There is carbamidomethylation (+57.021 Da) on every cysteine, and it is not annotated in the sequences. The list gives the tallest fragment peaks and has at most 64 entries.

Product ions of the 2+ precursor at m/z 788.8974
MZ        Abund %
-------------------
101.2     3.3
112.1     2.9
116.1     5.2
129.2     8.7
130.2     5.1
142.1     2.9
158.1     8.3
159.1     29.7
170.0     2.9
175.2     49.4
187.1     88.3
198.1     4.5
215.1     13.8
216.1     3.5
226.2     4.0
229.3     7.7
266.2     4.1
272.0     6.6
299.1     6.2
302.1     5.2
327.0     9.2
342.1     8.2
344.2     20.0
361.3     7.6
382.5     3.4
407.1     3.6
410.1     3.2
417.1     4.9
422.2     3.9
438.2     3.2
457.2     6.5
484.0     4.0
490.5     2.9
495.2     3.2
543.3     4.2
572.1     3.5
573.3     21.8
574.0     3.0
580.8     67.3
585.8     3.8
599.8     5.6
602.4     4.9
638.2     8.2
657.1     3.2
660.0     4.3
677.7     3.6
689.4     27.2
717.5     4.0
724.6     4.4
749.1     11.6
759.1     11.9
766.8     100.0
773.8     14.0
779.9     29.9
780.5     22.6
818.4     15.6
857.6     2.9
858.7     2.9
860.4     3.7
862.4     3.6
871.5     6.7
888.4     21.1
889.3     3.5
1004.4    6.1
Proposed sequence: TISDRWESQLWR
Confidence: 99%
Other possibilities: n/a
Modifications: none; Formula: C70H105N21O21; Share of listed intensity explained: 58%; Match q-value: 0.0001; Neutral mass: 1575.780 Da; Residues the ladder does not order: T1-I2, Q9-L10
Peak identities: [(158.1, "y1-NH3"), (159.1, "imm W"), (175.2, "y1"), (187.1, "a2"), (215.1, "b2"), (302.1, "b3"), (344.2, "y2-NH3"), (361.3, "y2"), (417.1, "b4"), (457.2, "y3-NH3"), (573.3, "b5"), (580.8, "y8++"), (602.4, "y4"), (638.2, "y9++"), (689.4, "y5"), (779.9, "precursor-H2O++"), (818.4, "y6"), (860.4, "a7"), (871.5, "b7-NH3"), (888.4, "b7"), (889.3, "b7 M+1"), (1004.4, "y7")]

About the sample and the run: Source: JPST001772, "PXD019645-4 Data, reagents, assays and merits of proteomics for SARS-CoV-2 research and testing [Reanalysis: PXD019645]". Peptides were produced with trypsin as the protease. The experiment used Orbitrap Fusion Lumos as its mass spectrometer. Fragment tolerance: 0.5 m/z.